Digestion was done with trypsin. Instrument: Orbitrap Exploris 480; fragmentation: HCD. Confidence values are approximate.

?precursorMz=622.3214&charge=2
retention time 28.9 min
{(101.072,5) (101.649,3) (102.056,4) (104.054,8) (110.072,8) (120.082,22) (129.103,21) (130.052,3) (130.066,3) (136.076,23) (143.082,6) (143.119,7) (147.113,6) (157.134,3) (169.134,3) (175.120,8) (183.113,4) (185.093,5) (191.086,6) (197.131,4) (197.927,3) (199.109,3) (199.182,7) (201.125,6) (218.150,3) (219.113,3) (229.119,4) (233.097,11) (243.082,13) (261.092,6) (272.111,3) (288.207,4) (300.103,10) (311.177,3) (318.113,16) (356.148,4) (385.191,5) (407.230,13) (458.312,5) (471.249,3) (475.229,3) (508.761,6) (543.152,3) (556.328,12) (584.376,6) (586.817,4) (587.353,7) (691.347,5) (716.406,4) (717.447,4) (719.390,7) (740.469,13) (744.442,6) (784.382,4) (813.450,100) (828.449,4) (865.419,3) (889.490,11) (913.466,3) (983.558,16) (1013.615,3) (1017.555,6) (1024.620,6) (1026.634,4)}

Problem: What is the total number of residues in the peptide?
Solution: Residue count: 11.

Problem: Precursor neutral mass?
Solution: The calculation (m/z − 1.00728) × 2 returns 1242.628 Da.

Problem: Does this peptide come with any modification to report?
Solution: None.

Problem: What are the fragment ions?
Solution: 175.120 [y1 +R], 458.312 [y4 +LAV], 587.353 [y5 +E], 716.406 [y6 +E], 813.450 [y7 +P], 407.230 [y7(2+)], 983.558 [y9 +GL], 261.092 [b2 +EM], 318.113 [b3 +G], 243.082 [b2-H2O], 300.103 [b3-H2O], 102.056 [a1], 233.097 [a2], 356.148 [int. PEE], 104.054 [imm M]

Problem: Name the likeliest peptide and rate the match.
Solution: EMGLPEELAVR
Confidence: 0.90

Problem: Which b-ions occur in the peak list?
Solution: b2 and b3.

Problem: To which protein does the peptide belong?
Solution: 2-amino-thiazoline-4-carboxylic acid hydrolase (C3Y92_09635, A0A4P6I134, Solidesulfovibrio carbinolicus), residues 110 to 120.

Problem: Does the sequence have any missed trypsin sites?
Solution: No missed sites.